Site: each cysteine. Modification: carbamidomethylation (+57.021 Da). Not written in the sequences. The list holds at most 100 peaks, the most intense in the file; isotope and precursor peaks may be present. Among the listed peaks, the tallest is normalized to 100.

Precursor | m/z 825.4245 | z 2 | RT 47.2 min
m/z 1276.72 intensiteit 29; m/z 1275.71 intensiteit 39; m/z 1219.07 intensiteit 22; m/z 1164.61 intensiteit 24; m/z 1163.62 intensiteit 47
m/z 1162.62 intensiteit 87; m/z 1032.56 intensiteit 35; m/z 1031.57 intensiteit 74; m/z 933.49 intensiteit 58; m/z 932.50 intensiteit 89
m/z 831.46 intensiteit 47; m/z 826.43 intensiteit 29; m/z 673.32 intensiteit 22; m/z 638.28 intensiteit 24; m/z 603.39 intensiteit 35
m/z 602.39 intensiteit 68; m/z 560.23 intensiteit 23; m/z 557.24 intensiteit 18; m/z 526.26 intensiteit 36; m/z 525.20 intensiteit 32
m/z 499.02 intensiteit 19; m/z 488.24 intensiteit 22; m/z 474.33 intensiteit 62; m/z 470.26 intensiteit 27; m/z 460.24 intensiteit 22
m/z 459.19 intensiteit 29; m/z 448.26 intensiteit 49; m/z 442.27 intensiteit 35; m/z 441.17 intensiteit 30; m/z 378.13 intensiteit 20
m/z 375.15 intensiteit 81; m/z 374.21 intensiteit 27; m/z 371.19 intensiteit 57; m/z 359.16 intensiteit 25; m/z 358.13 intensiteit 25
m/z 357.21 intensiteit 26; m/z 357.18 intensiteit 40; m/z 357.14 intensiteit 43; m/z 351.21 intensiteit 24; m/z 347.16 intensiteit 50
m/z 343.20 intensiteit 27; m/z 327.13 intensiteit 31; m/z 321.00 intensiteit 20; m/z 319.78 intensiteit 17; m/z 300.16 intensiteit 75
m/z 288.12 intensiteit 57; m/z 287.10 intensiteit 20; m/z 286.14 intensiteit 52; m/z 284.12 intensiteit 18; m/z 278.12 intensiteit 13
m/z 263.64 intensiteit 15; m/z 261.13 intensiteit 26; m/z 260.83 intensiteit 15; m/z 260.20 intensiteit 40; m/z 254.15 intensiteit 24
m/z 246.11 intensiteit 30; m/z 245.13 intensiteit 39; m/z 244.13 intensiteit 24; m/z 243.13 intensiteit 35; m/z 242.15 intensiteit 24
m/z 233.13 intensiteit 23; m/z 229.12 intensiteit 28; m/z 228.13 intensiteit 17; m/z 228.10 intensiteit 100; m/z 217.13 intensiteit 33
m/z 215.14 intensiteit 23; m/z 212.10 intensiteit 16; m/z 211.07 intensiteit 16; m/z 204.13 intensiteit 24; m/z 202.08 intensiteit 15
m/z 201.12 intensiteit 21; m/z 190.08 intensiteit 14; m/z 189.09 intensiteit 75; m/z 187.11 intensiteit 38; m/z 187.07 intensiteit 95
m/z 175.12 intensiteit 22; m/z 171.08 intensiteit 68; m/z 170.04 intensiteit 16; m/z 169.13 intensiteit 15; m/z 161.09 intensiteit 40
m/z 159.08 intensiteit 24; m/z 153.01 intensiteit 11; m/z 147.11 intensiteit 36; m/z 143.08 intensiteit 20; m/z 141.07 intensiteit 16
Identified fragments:
  147.11 y1 +K
  260.20 y2 +L
  474.33 y4 +TI
  602.39 y6 +GA
  831.46 y8 +ND
  932.50 y9 +T
  1031.57 y10 +V
  1162.62 y11 +M
  1275.71 y12 +I
  189.09 b2 +ST
  246.11 b3 +G
  375.15 b4 +E
  488.24 b5 +I
  171.08 b2-H2O
  228.10 b3-H2O
  357.14 b4-H2O
  161.09 a2
  347.16 a4
  287.10 NDG internal
  288.12 TGE internal
  300.16 GEI internal
  343.20 GATI internal
  358.13 NDGA internal
  603.39 y6 isotope
  1163.62 y11 isotope
  1164.61 y11 2nd isotope
  1276.72 y12 isotope
Shortlist:
1. STGEIMVTNDGATILK | 99%
Modifications: none
Elemental formula: C69H120N18O26S
Calculated monoisotopic mass: 1648.8342 Da
Precursor error: +0.2 ppm
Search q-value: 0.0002
From protein: T-complex protein 1 subunit beta (MMYC01_208940, A0A175VTQ2)
Location: 54-69
Neutral mass: 1648.834 Da
Order taken from the database: S1-T2, N9-D10, G11-A12, T13-I14

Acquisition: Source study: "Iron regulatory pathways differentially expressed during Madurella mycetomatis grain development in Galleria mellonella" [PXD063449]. Organism: Madurella mycetomatis. Madurella mycetomatis grain formation was studied in a Galleria mellonella larval infection model by transcriptomics. Experimental condition: strain: MM55; material: mycelia; treatment: iron limitation; time: 7 days; medium: iron-deplete yeast nitrogen base with glucose and glutamine, pH 6.5; extract: SDS lysate, FASP tryptic digest. Peptides were generated by digestion with trypsin. Mass spectrometer: Q Exactive. Fragmentation method: HCD.